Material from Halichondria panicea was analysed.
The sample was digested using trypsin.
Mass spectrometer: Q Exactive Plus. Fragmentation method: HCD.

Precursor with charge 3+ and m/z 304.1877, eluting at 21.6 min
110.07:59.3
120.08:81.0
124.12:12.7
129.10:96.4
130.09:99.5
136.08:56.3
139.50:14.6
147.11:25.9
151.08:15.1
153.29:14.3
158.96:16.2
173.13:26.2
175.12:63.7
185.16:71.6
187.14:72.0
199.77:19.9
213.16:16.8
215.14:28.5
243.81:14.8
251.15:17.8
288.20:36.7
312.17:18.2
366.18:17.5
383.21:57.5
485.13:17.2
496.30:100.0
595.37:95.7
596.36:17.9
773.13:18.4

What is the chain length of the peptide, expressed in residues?
Length: 8 residues.

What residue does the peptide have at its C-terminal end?
Residue: arginine (R).

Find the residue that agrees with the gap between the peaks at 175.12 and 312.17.
Gap of 137.05 observed, consistent with residue mass 137.06 for histidine (H).

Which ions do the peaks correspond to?
imm H at 110.07; y1 at 175.12; y2 at 312.17; y3-NH3 at 366.18; y3 at 383.21; y5 at 595.37

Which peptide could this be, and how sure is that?
TTIIVAHR, probability 95%

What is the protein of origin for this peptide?
ATP-binding cassette sub-family B member 6 (ABCB6, A0A6C0SL64), residues 816 to 823.